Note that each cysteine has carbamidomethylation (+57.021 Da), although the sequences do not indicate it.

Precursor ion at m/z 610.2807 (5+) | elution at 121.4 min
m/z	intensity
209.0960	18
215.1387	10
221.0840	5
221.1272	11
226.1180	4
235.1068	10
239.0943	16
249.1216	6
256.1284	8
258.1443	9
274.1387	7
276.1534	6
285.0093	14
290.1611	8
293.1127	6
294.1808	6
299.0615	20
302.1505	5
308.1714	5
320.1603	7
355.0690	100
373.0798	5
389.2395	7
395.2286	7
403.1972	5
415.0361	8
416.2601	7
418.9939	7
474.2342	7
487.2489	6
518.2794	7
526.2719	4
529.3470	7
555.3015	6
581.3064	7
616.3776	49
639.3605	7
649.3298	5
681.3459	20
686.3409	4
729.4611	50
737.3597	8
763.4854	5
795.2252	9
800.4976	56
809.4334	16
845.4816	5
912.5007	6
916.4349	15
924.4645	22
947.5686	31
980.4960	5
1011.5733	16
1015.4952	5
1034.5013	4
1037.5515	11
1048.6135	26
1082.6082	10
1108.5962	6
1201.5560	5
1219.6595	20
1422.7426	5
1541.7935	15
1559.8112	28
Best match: NADMHEDM(ox)QETAVHTAAAALDKYEIEK [low] / NADM(ox)HEDMQETAVHTAAAALDKYEIEK [very low]
The peaks do not settle the modification site.
Species: Schistosoma mansoni
Assignments, taking the likeliest candidate: 276.1534 [y2+]; 389.2395 [y3+]; 518.2794 [y4+]; 681.3459 [y5+]; 809.4334 [y6+]; 924.4645 [y7+]; 1037.5515 [y8+]; 1108.5962 [y9+]; 1422.7426 [y13+]; 1559.8112 [y14+]; 980.4960 [y18++]; 916.4349 [y24+++]; 258.1443 [y2-H2O+]; 581.3064 [y10-H2O++]; 1541.7935 [y14-H2O+]; 308.1714 [int. AVH]

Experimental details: In terms of species, the sample is from Schistosoma mansoni. The sample: material: male posterior third (back end); time: adult, 45 days after mouse infection; sex: male. Digestion protease: trypsin.